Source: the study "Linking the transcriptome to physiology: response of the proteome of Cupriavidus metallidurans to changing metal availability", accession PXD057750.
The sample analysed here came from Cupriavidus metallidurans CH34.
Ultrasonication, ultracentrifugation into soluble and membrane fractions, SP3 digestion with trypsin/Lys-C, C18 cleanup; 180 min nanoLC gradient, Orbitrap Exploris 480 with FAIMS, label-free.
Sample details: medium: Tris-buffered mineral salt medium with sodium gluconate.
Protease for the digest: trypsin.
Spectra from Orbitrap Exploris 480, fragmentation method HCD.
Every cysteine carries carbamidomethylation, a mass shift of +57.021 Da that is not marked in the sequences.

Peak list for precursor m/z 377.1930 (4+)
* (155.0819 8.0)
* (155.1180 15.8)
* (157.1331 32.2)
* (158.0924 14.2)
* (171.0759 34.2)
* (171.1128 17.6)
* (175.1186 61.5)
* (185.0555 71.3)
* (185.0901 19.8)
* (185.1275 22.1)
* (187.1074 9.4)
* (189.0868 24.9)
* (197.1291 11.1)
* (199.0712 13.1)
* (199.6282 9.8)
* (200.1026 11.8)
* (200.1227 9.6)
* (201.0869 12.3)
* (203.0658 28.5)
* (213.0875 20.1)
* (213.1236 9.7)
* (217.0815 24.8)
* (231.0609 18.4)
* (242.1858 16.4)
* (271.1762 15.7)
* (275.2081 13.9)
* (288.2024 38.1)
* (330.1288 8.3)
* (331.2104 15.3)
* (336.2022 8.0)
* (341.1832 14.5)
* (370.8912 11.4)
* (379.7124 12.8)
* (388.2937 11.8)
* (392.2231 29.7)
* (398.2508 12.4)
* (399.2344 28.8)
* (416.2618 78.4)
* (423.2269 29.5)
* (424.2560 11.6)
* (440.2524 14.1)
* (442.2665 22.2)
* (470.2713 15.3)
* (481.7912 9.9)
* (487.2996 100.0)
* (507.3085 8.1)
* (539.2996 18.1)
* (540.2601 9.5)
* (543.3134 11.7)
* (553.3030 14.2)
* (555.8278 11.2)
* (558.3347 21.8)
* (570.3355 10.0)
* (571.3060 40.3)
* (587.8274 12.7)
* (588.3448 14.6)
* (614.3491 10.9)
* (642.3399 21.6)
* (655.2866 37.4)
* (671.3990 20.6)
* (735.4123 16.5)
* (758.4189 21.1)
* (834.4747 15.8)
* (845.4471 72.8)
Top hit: TDDPDKVM[Oxidation]AELKK (prob. 90%)
Modified residues: oxidation on M8 | Molecular formula: C63H108N16O24S | Monoisotopic mass: 1504.7443 Da | Explained intensity: 14% | Bond coverage: 8 of 12 | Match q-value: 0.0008 | Source protein: ABC-type transporter, periplasmic component (Rmet_3518, Q1LHI6) | Taxon: Cupriavidus metallidurans
Assignments:
* (155.0819 8.0) <?>
* (155.1180 15.8) <?>
* (157.1331 32.2) <?>
* (158.0924 14.2) <?>
* (171.0759 34.2) <?>
* (171.1128 17.6) <?>
* (175.1186 61.5) <?>
* (185.0555 71.3) <?>
* (185.0901 19.8) <?>
* (185.1275 22.1) <?>
* (187.1074 9.4) <?>
* (189.0868 24.9) <a2>
* (197.1291 11.1) <?>
* (199.0712 13.1) <b2-H2O>
* (199.6282 9.8) <?>
* (200.1026 11.8) <?>
* (200.1227 9.6) <?>
* (201.0869 12.3) <?>
* (203.0658 28.5) <?>
* (213.0875 20.1) <?>
* (213.1236 9.7) <?>
* (217.0815 24.8) <b2>
* (231.0609 18.4) <?>
* (242.1858 16.4) <?>
* (271.1762 15.7) <?>
* (275.2081 13.9) <y2>
* (288.2024 38.1) <?>
* (330.1288 8.3) <?>
* (331.2104 15.3) <?>
* (336.2022 8.0) <?>
* (341.1832 14.5) <?>
* (370.8912 11.4) <?>
* (379.7124 12.8) <?>
* (388.2937 11.8) <y3>
* (392.2231 29.7) <y10+++>
* (398.2508 12.4) <?>
* (399.2344 28.8) <?>
* (416.2618 78.4) <?>
* (423.2269 29.5) <?>
* (424.2560 11.6) <?>
* (440.2524 14.1) <?>
* (442.2665 22.2) <?>
* (470.2713 15.3) <?>
* (481.7912 9.9) <y8++>
* (487.2996 100.0) <?>
* (507.3085 8.1) <?>
* (539.2996 18.1) <y9++>
* (540.2601 9.5) <?>
* (543.3134 11.7) <?>
* (553.3030 14.2) <?>
* (555.8278 11.2) <y10-CH4SO++>
* (558.3347 21.8) <?>
* (570.3355 10.0) <?>
* (571.3060 40.3) <?>
* (587.8274 12.7) <y10++>
* (588.3448 14.6) <?>
* (614.3491 10.9) <?>
* (642.3399 21.6) <?>
* (655.2866 37.4) <?>
* (671.3990 20.6) <?>
* (735.4123 16.5) <y6>
* (758.4189 21.1) <?>
* (834.4747 15.8) <y7>
* (845.4471 72.8) <?>